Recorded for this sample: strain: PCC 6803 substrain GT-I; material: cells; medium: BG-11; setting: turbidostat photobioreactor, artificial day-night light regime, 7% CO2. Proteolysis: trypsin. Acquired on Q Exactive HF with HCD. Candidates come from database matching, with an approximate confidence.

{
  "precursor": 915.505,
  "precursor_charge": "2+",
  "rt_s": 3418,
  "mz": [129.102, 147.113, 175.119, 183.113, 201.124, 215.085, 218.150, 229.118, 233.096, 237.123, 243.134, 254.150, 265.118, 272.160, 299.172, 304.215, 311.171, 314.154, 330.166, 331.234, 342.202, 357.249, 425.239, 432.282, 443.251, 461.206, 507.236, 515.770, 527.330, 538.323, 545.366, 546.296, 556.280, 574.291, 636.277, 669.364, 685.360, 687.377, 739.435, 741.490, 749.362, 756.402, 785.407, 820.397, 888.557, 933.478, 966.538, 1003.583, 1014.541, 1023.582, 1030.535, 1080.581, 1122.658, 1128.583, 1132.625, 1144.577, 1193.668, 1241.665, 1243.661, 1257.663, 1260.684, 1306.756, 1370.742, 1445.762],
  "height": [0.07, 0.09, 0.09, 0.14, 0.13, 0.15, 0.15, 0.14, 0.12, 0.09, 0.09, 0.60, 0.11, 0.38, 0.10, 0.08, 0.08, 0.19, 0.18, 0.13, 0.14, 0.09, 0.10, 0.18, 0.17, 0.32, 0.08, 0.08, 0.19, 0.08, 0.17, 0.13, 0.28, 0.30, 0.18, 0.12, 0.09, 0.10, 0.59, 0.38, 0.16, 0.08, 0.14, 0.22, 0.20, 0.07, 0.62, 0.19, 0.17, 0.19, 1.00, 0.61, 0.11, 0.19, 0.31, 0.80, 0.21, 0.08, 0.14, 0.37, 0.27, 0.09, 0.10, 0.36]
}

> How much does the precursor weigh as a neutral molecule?
1828.995 Da, calculated as (m/z − 1.00728) × 2.

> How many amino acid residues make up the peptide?
Peptide length = 17 residues.

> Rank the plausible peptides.
LSALGQQEDFPVLTLAK
Confidence: 0.99

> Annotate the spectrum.
  147.113 y1
  218.150 y2
  331.234 y3
  432.282 y4
  545.366 y5
  741.490 y7
  888.557 y8
  1003.583 y9
  1132.625 y10
  1260.684 y11
  1445.762 y13
  201.124 b2
  272.160 b3
  129.102 y1-H2O
  1243.661 y11-NH3
  1370.742 y12-H2O
  183.113 b2-H2O
  254.150 b3-H2O
  299.172 int LGQ
Probable second peptide in the scan: MTVELINPIAIEQGM[Oxidation]R, 2+, precursor 915.98. Ions: y1 175.119, b2 233.096, b4 461.206, y4 507.236, b5 574.291, y5 636.277, b6 687.377, y6 749.362, y7 820.397, y8 933.478, y9 1030.535, y10 1144.577, y11 1257.663